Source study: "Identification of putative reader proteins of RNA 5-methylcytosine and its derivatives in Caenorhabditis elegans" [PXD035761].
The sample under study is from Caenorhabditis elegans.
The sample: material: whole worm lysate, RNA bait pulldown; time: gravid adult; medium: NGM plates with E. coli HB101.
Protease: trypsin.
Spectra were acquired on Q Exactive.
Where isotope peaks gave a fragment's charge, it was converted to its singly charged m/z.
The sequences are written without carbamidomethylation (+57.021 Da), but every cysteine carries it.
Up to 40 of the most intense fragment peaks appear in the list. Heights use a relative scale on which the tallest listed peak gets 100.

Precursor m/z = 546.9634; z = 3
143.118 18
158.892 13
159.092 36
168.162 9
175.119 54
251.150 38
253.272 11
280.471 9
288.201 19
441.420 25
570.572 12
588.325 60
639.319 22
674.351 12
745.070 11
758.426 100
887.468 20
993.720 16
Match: LHPYQLEGLNWLR
Conf.: fairly confident
Chemical formula: C77H115N21O19; Calculated monoisotopic mass: 1637.8678 Da; Mass error: +0.3 ppm; Bond coverage: 7 of 12; Measured neutral mass: 1637.868 Da; Residues whose order the peaks leave open: L1-H2, P3-Q5, G8-L9, N10-W11
What each peak is:
imm. W: 159.09
y1: 175.12
b2: 251.15
y2: 288.20
y4: 588.33
b5: 639.32
y6: 758.43
y7: 887.47